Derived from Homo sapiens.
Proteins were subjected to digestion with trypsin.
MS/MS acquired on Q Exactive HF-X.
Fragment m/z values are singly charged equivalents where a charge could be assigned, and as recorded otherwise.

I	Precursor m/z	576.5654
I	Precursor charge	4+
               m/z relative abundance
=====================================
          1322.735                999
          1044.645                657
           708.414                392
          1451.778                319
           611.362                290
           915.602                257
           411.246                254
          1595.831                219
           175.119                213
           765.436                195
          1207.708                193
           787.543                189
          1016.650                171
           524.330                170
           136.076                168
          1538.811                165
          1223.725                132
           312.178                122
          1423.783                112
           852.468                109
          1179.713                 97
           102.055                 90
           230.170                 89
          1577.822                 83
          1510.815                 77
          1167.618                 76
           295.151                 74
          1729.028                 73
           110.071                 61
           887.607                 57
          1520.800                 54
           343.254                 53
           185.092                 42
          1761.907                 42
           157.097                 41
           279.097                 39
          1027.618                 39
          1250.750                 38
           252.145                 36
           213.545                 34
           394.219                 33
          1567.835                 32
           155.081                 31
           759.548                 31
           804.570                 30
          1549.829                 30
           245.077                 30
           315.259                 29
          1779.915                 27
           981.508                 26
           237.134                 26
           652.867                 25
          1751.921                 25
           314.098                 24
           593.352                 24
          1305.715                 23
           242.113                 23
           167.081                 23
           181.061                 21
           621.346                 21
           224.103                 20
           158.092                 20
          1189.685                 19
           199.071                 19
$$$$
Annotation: 175.119 y1 +R, 312.178 y2 +H, 411.246 y3 +V, 524.330 y4 +I, 611.362 y5 +S, 708.414 y6 +P, 765.436 y7 +G, 852.468 y8 +S, 981.508 y9 +E, 343.254 b1 +(tmt)-I, 787.543 b3 +SK(tmt), 915.602 b4 +Q, 1044.645 b5 +E, 1207.708 b6 +Y, 1322.735 b7 +D, 1451.778 b8 +E, 1538.811 b9 +S, 1595.831 b10 +G, 1779.915 b12 +PS, 158.092 y1-17, 295.151 y2-17, 394.219 y3-17, 593.352 y5-18, 1027.618 b5-17, 1305.715 b7-17, 652.867 b7-18^2, 1520.800 b9-18, 1577.822 b10-18, 1761.907 b12-18, 315.259 a1, 759.548 a3, 887.607 a4, 1016.650 a5, 1179.713 a6, 1423.783 a8, 1510.815 a9, 1567.835 a10, 1751.921 a12, 155.081 GP internal, 157.097 PS-28 internal, 167.081 PS-18 internal, 185.092 PS internal, 224.103 SGP-18 internal, 237.134 VH internal, 242.113 SGP internal, 245.077 DE internal, 279.097 YD internal, 102.055 imm E, 110.071 imm H, 136.076 imm Y, 230.170 intact tag
Match: (tmt)-ISK(tmt)QEYDESGPSIVHR
Conf.: 99%
Modifications: a TMT 6/10/11-plex tag on the N-terminus and a TMT 6/10/11-plex tag on K3; Formula: C95[13C]8H165N25[15N]2O32; Calculated monoisotopic mass: 2302.2323 Da; Error: +0.1 ppm; Intensity explained: 92%; Cleavages seen: 14 of 15; Specificity: one end was not made by the enzyme; Order not fixed by the main ion series: S2-K3